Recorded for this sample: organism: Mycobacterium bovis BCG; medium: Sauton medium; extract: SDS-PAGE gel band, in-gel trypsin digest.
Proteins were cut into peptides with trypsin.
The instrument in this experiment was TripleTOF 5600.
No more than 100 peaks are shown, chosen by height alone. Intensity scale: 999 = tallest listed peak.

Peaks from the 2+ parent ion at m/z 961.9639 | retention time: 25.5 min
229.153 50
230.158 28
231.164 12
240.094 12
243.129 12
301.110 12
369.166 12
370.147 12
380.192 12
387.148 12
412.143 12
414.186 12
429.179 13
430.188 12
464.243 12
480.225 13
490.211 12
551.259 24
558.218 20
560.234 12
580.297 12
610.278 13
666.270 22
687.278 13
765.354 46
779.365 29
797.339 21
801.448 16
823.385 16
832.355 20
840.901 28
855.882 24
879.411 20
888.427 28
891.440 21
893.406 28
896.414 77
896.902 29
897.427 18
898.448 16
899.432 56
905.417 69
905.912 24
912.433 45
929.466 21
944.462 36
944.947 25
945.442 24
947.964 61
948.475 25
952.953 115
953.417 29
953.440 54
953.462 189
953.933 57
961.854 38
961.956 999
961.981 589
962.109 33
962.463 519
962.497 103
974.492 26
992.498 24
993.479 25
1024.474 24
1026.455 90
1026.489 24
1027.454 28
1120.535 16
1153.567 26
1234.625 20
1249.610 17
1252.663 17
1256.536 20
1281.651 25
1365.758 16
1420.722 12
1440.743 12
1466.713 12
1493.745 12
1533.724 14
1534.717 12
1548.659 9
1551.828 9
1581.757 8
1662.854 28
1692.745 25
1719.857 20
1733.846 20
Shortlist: not identified